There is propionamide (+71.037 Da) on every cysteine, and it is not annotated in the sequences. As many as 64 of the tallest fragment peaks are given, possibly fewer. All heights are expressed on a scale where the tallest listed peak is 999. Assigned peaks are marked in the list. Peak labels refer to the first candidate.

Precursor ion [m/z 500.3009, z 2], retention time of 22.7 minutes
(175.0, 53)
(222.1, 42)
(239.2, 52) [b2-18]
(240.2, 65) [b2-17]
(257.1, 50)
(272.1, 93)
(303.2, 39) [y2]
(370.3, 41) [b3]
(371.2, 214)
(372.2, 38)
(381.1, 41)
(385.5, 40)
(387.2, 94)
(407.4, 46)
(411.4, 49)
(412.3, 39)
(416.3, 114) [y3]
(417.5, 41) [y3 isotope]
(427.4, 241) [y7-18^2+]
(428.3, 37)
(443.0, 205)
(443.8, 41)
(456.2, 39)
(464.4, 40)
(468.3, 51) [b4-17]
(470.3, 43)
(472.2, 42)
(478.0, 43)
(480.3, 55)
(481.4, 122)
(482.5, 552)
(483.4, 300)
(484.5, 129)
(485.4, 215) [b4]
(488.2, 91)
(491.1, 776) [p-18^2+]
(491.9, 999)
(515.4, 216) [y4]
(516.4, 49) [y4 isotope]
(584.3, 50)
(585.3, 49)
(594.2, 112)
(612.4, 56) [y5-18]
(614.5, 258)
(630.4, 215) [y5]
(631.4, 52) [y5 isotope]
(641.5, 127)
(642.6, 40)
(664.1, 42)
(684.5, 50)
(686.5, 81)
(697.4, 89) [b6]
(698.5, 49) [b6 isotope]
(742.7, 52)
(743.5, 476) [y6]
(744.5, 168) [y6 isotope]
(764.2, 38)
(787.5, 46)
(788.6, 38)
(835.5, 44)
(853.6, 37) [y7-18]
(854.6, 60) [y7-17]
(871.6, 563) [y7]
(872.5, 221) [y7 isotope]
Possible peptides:
  KQLDVLQR: near certain
Modified residues: none | Mass error: -0.0 ppm | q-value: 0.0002 | Observed mass: 998.587 Da

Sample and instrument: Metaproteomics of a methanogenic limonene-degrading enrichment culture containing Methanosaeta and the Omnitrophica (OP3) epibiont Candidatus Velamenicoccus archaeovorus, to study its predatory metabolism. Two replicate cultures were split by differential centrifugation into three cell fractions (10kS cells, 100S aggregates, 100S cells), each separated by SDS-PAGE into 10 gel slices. Protein digestion was performed with trypsin. The instrument was LTQ Orbitrap Velos, and the fragmentation method was CID. Fragment tolerance: 0.5 m/z.